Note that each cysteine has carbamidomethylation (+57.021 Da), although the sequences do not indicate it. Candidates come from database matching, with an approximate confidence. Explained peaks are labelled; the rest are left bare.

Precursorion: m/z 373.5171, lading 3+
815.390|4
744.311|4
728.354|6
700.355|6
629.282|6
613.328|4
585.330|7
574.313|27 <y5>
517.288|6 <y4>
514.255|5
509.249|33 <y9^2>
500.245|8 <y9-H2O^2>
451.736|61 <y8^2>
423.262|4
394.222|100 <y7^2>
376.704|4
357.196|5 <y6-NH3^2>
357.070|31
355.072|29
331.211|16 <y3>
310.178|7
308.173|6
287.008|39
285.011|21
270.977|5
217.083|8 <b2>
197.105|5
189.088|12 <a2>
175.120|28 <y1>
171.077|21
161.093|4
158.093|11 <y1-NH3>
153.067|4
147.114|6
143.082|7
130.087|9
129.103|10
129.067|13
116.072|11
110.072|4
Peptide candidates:
#1 TDDGRGWGVR (99%)
Formula: C46H71N17O16
Cleavages seen: 7 of 9
Protein: Histone-lysine N-methyltransferase SUV39H1 (SUV39H1, O43463)
Protein positions: 250-259
Precursor neutral mass: 1117.529 Da

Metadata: Species sampled: Homo sapiens. Proteins were cut into peptides with trypsin. Fragmentation = HCD.